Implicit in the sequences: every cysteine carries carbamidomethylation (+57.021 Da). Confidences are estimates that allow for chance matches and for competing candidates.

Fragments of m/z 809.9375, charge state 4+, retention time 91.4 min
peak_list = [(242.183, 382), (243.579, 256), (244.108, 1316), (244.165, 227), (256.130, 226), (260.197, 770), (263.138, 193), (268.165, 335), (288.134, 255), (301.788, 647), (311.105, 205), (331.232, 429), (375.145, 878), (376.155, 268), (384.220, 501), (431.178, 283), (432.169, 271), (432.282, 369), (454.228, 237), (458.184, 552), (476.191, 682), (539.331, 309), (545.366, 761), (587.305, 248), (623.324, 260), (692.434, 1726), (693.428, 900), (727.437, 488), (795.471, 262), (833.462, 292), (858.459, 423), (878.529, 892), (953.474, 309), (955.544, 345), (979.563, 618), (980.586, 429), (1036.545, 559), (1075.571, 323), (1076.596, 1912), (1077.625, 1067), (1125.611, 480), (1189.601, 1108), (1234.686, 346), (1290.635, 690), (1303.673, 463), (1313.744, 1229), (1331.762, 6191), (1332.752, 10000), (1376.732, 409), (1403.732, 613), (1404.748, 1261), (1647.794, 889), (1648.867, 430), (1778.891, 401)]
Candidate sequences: {"M(ox)GWTILRPVAFM(ox)DNLKPGTPTSVFLTALK": 0.65, "MGWTILRP(ox)VAFM(ox)DNLKPGTPTSVFLTALK": 0.20}
From protein: NmrA-like domain-containing protein (SMACR_07756, A0A8S8ZQV8); Species: Sordaria macrospora; Measured neutral mass: 3235.721 Da
Assignments under the best match: y2 at 260.20, y3 at 331.23, y4 at 432.28, y5 at 545.37, y6 at 692.43, y8 at 878.53, y9 at 979.56, y12 at 1234.69, y13 at 1331.76, b16++ at 953.47, y13-H2O at 1313.74, y20-NH3++ at 1075.57, b14-NH3 at 1647.79, int. PGT at 256.13, int. PVA at 268.17, int. KPGT at 384.22, int. PGTPT at 454.23

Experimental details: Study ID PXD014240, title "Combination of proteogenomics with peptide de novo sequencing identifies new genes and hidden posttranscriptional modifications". The biological material was derived from Sordaria macrospora. Recorded for this sample: strain: R19027 (wild type); genotype: wild type; genome: PRJNA391581; material: mycelium; time: 7 days; medium: BMM liquid medium; method: trypsin digestion, pH 8. The protein sample was treated with trypsin for digestion.